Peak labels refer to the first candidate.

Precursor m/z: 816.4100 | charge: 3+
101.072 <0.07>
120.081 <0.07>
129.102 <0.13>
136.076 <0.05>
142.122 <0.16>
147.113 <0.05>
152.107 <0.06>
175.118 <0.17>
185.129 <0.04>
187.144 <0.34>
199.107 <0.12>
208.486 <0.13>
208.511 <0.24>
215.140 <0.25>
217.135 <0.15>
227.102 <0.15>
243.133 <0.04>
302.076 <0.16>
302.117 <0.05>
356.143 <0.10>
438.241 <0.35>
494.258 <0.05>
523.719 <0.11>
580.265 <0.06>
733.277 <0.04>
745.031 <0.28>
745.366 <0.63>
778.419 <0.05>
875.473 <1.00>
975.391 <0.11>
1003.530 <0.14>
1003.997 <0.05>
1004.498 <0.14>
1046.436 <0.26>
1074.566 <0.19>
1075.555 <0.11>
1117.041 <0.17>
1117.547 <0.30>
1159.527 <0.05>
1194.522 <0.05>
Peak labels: 175.118 = y1, 778.419 = y7, 875.473 = y8, 438.241 = y8^2, 1003.530 = y9, 1074.566 = y10, 1003.997 = y18^2, 1117.041 = y20^2, 745.031 = y20^3, 215.140 = b2, 187.144 = a2, 185.129 = internal AI, 199.107 = internal TP, 227.102 = internal PE, 243.133 = internal EL, 356.143 = internal PEE, 101.072 = imm(Q), 120.081 = imm(F), 745.366 = y20^3 iso1, 1117.547 = y20^2 iso1
Call: LTPEEM(ox)TELEAIAQPGFVKGDR 90%
Theoretical neutral mass: 2446.2050 Da
Mass error: +1.3 ppm
Share of listed intensity explained: 68%
Backbone bonds with an ion: 7 of 21
Precursor neutral mass: 2446.208 Da
Residues the ladder does not order: L1-T2, P3-E4, E5-I12, G16-D21

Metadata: Sampled organism(s): Arabidopsis thaliana. Recorded for this sample: strain: Columbia-0; genotype: wild type. Digestion protease: trypsin. Which instrument and fragmentation? Q Exactive HF and HCD.